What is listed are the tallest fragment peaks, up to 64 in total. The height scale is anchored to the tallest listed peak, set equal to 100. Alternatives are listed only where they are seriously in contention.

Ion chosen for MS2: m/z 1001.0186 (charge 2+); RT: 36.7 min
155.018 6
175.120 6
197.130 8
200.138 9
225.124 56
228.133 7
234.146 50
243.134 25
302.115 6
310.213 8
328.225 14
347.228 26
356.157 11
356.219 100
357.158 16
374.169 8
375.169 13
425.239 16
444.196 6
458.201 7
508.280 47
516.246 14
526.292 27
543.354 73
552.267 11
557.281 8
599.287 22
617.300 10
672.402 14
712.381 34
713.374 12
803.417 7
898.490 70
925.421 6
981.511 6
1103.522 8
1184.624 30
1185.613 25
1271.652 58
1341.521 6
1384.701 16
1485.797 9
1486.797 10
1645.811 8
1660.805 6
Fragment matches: 234.146 -> y_2 +SK, 347.228 -> y_3 +I, 543.354 -> y_5 +PV, 672.402 -> y_6 +E, 898.490 -> y_8 +PE, 1184.624 -> y_11 +GQT, 1271.652 -> y_12 +S, 1485.797 -> y_14 +TI, 1645.811 -> y_15 +C[+57.0215], 243.134 -> b_2 +[+42.0106]-SI, 356.219 -> b_3 +I, 516.246 -> b_4 +C[+57.0215], 617.300 -> b_5 +T, 1103.522 -> b_10, 981.511 -> y_9-18, 225.124 -> b_2-18, 599.287 -> b_5-18, 712.381 -> b_6-18, 328.225 -> a_3, 197.130 -> int(PV), 310.213 -> int(PVI), 357.158 -> int(IC[+57.0215]T-18), 374.169 -> int(SGQT), 375.169 -> int(IC[+57.0215]T), 552.267 -> int(PEEPV), 1486.797 -> y_14 isotope
Sequence: [+42.0106]-SIIC[+57.0215]TISGQTPEEPVISK - almost certain, 99%
PTMs: acetylation on the N-terminus and carbamidomethylation on C4 | Formula: C86H145N21O31S | Theoretical neutral mass: 2000.0136 Da | Intensity explained: 75% | Backbone bonds with an ion: 11 of 17

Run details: Experimental condition: organism: Plasmodium falciparum; strain: NF54; extract: streptavidin pull-down of biotinylated proteins; method: nanoLC-MS/MS Orbitrap Exploris 480 DDA positive mode. Protein cleavage by trypsin. Fragmented using HCD.